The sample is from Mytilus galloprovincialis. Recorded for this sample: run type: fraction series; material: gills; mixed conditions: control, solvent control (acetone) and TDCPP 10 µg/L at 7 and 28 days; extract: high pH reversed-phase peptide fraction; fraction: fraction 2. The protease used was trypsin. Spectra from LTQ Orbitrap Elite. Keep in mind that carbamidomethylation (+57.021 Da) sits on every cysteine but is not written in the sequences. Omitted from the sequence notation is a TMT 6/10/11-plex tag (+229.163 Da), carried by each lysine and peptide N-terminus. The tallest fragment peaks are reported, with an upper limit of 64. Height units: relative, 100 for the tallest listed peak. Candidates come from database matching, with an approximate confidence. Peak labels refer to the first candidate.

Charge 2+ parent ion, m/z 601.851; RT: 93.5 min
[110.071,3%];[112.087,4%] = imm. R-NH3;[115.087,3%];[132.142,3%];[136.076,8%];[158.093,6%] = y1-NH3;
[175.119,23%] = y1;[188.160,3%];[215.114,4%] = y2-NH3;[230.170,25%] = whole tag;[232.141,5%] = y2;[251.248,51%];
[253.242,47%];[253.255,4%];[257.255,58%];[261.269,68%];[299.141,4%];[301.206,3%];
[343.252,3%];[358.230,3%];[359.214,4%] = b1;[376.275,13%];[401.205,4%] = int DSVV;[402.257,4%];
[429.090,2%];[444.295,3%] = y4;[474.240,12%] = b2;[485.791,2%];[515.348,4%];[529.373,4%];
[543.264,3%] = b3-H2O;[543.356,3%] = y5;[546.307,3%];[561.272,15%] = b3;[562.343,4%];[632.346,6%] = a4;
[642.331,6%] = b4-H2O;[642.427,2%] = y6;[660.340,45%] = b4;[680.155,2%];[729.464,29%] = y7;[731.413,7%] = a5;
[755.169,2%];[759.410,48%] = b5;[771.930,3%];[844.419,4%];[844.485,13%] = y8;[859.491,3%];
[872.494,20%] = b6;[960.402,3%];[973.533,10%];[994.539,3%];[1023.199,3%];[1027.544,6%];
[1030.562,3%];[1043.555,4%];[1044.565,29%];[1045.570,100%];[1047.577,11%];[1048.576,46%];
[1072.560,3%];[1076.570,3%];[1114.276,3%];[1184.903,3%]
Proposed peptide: EDSVVLVGR 99%
Cleavages seen: 8 of 8; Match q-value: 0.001; Species: Mytilus galloprovincialis; Precursor neutral mass: 1201.687 Da; Order not shown by the fragments: none